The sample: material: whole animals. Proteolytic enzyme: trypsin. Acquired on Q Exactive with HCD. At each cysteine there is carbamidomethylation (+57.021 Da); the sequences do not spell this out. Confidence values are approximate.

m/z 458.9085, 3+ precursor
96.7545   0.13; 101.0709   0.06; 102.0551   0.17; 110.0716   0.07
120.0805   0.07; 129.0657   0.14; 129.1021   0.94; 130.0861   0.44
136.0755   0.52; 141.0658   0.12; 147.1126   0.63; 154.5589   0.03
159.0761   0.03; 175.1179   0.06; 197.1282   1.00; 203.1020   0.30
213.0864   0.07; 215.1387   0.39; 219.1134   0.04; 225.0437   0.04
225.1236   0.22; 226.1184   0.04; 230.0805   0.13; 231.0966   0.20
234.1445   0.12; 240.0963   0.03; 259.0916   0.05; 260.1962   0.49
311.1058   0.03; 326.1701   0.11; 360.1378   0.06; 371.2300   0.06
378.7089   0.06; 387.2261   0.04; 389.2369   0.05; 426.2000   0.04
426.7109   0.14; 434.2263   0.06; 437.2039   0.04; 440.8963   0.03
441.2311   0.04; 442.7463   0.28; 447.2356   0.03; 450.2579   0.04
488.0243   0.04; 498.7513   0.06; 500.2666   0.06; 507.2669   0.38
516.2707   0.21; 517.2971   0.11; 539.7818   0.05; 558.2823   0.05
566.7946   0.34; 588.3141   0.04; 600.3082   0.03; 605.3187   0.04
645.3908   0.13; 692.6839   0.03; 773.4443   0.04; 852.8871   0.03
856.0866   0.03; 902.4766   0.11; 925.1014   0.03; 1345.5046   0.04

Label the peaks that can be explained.
101.0709 imm. Q, 102.0551 a1, 129.1021 y1-H2O, 130.0861 y1-NH3, 147.1126 y1, 203.1020 internal-TE-CO, 213.0864 internal-TE-H2O, 215.1387 a2, 225.1236 b2-H2O, 231.0966 internal-TE, 259.0916 internal-EE, 260.1962 y2, 326.1701 b3-H2O, 360.1378 internal-TEE, 371.2300 y3-H2O, 387.2261 y6^2, 389.2369 y3, 442.7463 y7-H2O^2, 500.2666 y4-NH3, 507.2669 y8-H2O^2, 516.2707 y8^2, 517.2971 y4, 558.2823 y9-NH3^2, 566.7946 y9^2, 645.3908 y5, 773.4443 y6

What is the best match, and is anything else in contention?
ELTEEQKQEIK
P(correct): 99%

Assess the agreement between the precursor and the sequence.
The deviation from the calculated m/z of 458.9086 is -0.1 ppm.

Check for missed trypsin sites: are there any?
1; cleavage was missed after K7.

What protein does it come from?
EF-hand domain-containing protein (TRIADDRAFT_23944, B3RU28, Trichoplax adhaerens), residues 21 to 31.